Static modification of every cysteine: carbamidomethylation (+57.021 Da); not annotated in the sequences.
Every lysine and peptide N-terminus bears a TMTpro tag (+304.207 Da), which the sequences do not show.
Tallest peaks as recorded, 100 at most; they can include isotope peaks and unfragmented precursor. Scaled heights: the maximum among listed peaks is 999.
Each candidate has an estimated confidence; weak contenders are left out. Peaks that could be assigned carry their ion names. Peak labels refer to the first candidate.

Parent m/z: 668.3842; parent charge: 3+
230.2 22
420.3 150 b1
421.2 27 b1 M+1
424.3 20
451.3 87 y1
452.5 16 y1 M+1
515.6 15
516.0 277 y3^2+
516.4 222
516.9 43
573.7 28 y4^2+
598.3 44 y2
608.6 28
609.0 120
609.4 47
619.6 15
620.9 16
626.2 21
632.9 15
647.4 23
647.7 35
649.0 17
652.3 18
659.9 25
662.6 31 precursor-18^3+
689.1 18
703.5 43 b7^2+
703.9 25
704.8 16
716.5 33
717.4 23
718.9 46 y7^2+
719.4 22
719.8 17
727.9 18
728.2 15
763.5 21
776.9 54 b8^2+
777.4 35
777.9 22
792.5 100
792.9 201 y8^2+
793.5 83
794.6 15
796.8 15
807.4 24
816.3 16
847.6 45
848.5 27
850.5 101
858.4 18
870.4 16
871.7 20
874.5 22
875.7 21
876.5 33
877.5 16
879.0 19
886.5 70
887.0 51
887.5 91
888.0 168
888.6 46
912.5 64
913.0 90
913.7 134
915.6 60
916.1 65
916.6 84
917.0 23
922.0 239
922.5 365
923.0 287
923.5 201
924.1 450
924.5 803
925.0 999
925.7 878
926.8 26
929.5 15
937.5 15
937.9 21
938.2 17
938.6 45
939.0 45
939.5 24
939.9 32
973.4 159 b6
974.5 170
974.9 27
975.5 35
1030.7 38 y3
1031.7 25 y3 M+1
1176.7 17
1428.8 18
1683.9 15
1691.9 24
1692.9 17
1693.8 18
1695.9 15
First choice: DFGSFDKFK - high
PTMs: only the fixed ones
Molecular formula: C76[13C]21H146N14[15N]6O24
Precursor error: -1.9 ppm
Intensity explained: 14%
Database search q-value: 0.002
Taxon: Homo sapiens
Observed mass: 2002.131 Da
Order not shown by the fragments: G3-F5

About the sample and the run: The sample comes from Homo sapiens. Sample conditions: material: cultured cells; mixed conditions: mesothelioma patient-derived cell lines 7T, 8T, 13T and healthy primary control cells. The proteins underwent trypsin digestion. Mass spectrometer: Orbitrap Fusion Lumos. Fragmentation method: CID. Expect fragment mass errors of up to 0.5 m/z.